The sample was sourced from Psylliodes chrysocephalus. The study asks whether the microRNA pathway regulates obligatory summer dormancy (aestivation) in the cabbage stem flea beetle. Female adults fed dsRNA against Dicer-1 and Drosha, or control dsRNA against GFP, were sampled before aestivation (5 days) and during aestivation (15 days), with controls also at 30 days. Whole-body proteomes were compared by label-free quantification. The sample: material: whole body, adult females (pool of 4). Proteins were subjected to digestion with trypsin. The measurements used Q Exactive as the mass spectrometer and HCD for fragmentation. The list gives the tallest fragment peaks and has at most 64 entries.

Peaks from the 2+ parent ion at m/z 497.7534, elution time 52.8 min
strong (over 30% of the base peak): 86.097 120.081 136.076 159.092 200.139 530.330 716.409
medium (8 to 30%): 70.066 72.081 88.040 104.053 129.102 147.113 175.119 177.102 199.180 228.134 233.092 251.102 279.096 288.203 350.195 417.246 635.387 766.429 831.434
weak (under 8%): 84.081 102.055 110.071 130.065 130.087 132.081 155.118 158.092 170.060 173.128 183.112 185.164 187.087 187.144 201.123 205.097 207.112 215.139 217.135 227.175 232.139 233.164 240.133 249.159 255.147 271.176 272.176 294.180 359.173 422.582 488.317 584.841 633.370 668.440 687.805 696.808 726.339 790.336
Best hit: YDWLEIR
Estimated probability: 0.99
Other possibilities: nothing close
Elemental formula: C47H67N11O13; Precursor mass error: +0.3 ppm; Bonds covered: 6 of 6; Protein match: Cubilin (PSYICH_LOCUS4490, A0A9P0G9V9); Location: 1150-1156; Species: Psylliodes chrysocephalus; Stretches of unproven order: none
Peak assignments: 86.097 -> immonium L/I; 88.040 -> immonium D; 102.055 -> immonium E; 136.076 -> immonium Y; 158.092 -> y1-NH3; 159.092 -> immonium W; 175.119 -> y1; 251.102 -> a2; 271.176 -> y2-NH3; 279.096 -> b2; 288.203 -> y2; 350.195 -> y5-NH3 2+; 417.246 -> y3; 530.330 -> y4; 716.409 -> y5; 831.434 -> y6
Probably mixed in: NLMFVTLR, 2+, precursor 497.28. Ions: 228.134 -> b2; 359.173 -> b3; 488.317 -> y4; 635.387 -> y5; 766.429 -> y6